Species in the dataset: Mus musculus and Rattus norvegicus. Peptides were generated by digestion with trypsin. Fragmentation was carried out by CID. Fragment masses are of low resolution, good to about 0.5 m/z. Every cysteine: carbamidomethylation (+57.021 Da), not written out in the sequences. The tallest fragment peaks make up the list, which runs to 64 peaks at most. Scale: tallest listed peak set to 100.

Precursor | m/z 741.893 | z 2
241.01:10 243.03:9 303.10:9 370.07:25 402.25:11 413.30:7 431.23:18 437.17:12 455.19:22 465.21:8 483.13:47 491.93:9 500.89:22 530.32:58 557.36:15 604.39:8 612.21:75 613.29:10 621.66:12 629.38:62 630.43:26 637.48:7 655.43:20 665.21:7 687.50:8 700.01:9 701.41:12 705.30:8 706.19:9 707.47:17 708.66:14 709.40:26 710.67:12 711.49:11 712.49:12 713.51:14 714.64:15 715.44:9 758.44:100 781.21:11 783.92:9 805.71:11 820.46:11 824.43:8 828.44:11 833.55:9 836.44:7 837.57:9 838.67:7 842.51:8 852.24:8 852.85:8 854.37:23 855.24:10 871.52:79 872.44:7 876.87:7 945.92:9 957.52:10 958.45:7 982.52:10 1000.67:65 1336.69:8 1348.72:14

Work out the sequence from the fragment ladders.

Precursor: m/z 741.893; charge: 2+; neutral mass: 1481.771 Da.

Beginning at water plus a proton (19.018), read the y ions from the C-terminus:
y2 303.10: +284.08 = a gap, perhaps F + H, or H + M(+15.99), or K/Q + R
y3 431.23: +128.13 = K/Q
y4 530.32: +99.09 = V
y5 629.38: +99.06 = V
y6 758.44: +129.06 = E
y7 871.52: +113.08 = L/I
y8 1000.67: +129.15 = E
From the final y ion to the whole peptide (MH+): 482.11 = a gap that this step does not resolve

b ladder from the N-terminus, baseline proton = 1.007:
b ion 241.01: +240.00 = a gap that this step does not resolve
b ion 370.07: +129.06 = E
b ion 483.13: +113.06 = L/I
b ion 612.21: +129.08 = E
b ion 854.37: +242.16 = a gap, perhaps E + L/I, or K/Q + N
b ion 1336.69: +482.32 = a gap that this step does not resolve
MH+ minus water minus the last b ion: 128.08 = K/Q

Between the cleavages of b 1336.69 and y 303.10, by the precursor mass: 156.00 = R

Combined: <gap 240.00>ELELEVV(K/Q)R(K/Q). These steps give only the mass of each gap. L is written for L/I.

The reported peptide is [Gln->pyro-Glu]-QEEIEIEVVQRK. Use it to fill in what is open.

Gap 240.00 -> [Gln->pyro-Glu]-QE (240.075)
Its calculated mass is 1481.773 Da, and the precursor gives 1481.771.

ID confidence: 99%
What each peak is: 241.01 b(2), 303.10 y(2), 370.07 b(3), 413.30 y(3)-H2O, 431.23 y(3), 455.19 a(4), 465.21 b(4)-H2O, 483.13 b(4), 491.93 y(8)-H2O 2+, 500.89 y(8) 2+, 530.32 y(4), 557.36 y(9) 2+, 612.21 b(5), 613.29 b(5) 13C, 629.38 y(5), 630.43 y(5) 13C, 758.44 y(6), 836.44 b(7)-H2O, 854.37 b(7), 855.24 b(7) 13C, 871.52 y(7), 872.44 y(7) 13C, 982.52 y(8)-H2O, 1000.67 y(8), 1336.69 b(11)